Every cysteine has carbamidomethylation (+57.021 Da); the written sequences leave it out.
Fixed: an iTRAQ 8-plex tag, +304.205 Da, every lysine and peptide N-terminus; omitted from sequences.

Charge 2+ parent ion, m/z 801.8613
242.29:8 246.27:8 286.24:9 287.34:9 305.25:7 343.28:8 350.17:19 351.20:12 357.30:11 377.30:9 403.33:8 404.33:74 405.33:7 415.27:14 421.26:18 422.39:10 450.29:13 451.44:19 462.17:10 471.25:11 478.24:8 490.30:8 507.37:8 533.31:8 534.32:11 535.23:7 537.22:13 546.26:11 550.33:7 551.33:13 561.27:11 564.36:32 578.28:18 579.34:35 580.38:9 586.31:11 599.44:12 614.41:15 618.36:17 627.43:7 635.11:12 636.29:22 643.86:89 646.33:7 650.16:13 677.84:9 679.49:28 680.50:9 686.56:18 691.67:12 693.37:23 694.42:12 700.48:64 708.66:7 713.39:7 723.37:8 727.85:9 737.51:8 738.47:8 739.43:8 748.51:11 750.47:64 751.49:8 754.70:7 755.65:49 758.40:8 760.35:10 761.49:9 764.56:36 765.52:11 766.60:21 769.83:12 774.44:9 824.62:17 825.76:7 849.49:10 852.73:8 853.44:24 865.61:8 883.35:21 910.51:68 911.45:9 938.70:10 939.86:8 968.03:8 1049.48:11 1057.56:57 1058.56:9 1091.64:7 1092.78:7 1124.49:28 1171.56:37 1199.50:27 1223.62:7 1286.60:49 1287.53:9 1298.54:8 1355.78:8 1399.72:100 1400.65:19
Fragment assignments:
y5	546.26
y6 +F	693.37
y7 +C	853.44
y10 +CDA	1199.50
b1 +V	404.33
b2 +C	564.36
b3 +D	679.49
b4 +A	750.47
b5 +C	910.51
b6 +F	1057.56
b7 +N	1171.56
b8 +D	1286.60
b9 +L	1399.72
y4-17	415.27
b1+i	405.33
b3+i	680.50
y6+i	694.42
b4+i	751.49
b5+i	911.45
b6+i	1058.56
b8+i	1287.53
b9+i	1400.65
Peptide matches:
1. VCDACFNDLQG (0.99)
Modified residues: only the fixed ones | Theoretical neutral mass: 1601.7121 Da | Matched intensity: 39% | Bond coverage: 9 of 10 | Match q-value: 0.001 | Protein match: Early endosome antigen 1 (Eea1, A0A8I6AIN6) | Protein positions: 1548-1558 | Precursor neutral mass: 1601.708 Da

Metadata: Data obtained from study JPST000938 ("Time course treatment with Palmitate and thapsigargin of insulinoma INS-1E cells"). The sample under study is from Rattus rattus. Cleavage enzyme: trypsin. Acquisition details: instrument LTQ Orbitrap Velos, fragmentation CID. The fragment scans are low resolution (about ±0.5 m/z).